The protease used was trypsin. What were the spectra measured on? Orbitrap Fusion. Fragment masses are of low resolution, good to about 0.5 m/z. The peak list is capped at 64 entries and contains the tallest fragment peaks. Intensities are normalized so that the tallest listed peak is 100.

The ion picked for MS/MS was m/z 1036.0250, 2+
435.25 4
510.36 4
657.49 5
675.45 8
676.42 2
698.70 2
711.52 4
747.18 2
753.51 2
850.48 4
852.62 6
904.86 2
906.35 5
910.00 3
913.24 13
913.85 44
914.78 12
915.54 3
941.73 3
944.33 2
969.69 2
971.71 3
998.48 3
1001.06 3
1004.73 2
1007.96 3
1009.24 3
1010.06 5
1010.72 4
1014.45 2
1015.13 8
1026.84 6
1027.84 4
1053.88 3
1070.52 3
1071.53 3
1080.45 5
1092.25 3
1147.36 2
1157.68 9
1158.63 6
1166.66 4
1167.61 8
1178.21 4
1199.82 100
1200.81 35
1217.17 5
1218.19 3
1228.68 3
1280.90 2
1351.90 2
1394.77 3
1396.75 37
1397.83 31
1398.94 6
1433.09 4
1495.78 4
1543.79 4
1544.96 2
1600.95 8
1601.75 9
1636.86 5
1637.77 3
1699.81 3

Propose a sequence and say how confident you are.
#1 EIEVGFPAASETEYIFLR, 0.99

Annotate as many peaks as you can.
- 435.25: y3
- 510.36: b5-H2O
- 657.49: b6-H2O
- 675.45: b6
- 676.42: b6 M+1
- 711.52: y5
- 850.48: y15++
- 941.73: y7
- 971.71: y17++
- 1070.52: y8
- 1157.68: y9
- 1158.63: y9 M+1
- 1228.68: y10
- 1396.75: y12
- 1397.83: y12 M+1
- 1495.78: a14
- 1543.79: y13
- 1544.96: y13 M+1
- 1600.95: y14
- 1636.86: b15
- 1637.77: b15 M+1

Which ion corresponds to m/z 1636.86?
m/z 1636.86 = b15; the first 15 residues (EIEVGFPAASETEYI), charge 1+.

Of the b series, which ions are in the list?
b6 and b15.

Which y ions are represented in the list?
y3, y5, y7, y8, y9, y10, y12, y13, y14, y15 and y17.